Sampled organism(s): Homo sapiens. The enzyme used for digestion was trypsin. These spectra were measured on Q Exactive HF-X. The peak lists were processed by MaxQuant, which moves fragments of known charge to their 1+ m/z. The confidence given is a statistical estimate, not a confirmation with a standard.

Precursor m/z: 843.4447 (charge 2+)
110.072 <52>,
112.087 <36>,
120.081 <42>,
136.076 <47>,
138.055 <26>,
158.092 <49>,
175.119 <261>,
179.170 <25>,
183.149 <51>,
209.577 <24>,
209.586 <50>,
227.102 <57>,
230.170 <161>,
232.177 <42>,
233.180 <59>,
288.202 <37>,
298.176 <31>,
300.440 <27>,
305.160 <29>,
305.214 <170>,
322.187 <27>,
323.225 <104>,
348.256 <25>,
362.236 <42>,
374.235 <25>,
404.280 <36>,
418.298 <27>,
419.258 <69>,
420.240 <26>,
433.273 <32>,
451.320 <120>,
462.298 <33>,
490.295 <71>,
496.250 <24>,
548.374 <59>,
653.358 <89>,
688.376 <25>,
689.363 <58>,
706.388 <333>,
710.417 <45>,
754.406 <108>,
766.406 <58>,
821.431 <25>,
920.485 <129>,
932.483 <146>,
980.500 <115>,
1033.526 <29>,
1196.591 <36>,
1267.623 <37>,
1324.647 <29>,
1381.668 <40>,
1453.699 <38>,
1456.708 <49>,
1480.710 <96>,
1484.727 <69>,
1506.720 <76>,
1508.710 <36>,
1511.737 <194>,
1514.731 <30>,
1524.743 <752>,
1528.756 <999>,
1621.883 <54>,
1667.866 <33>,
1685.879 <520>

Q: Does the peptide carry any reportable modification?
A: Reportable modification: yes; a TMTpro tag on the N-terminus.

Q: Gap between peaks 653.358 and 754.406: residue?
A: A difference of 101.048 is observed; it matches threonine (T), residue mass 101.048.

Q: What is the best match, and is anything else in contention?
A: [+304.2071]-GGAYTPEPLSSFR 0.99

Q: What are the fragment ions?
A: 112.087 R-NH3 immonium, 120.081 F immonium, 136.076 Y immonium, 158.092 y1-NH3, 175.119 y1, 298.176 internal PLS, 305.160 y2-NH3, 305.214 intact tag, 322.187 y2, 362.236 b1, 419.258 b2, 462.298 a3, 490.295 b3, 496.250 y4, 653.358 b4, 688.376 y6-H2O, 689.363 y6-NH3, 706.388 y6, 754.406 b5, 932.483 y8, 980.500 b7, 1033.526 y9, 1196.591 y10, 1267.623 y11, 1324.647 y12, 1685.879 p

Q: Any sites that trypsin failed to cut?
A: It has none.